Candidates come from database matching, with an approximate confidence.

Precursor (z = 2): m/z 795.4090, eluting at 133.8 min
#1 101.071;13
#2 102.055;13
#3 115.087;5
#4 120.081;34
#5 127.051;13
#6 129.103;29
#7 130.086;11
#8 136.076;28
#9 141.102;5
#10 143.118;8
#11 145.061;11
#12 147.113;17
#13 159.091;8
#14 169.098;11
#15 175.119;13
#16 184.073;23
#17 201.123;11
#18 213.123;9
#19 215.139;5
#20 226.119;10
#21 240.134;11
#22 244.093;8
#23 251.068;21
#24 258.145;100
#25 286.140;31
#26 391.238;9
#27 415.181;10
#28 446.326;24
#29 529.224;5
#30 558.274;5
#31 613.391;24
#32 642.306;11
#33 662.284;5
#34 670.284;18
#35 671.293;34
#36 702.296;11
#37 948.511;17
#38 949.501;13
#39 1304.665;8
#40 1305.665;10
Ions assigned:
258.145	a2
286.140	b2
129.103	y1-H2O
948.511	y8
147.113	y1
102.055	E immonium
145.061	a1
130.086	y1-NH3
642.306	b5
415.181	b3
1305.665	y11 iso1
391.238	y3
1304.665	y11
529.224	b4
Suggested sequence: (+57.02)-DLENLSIEEVMLK (60%); alternatively D(+57.02)LENLSIEEVMLK (10%)

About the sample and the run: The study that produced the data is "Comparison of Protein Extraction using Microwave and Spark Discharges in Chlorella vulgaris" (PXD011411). The specimen is from Chlorella vulgaris. Experimental condition: material: whole cells; treatment: spark discharge; extract: pellet; time: directly processed. Protease for the digest: trypsin. Measured on Q Exactive (HCD).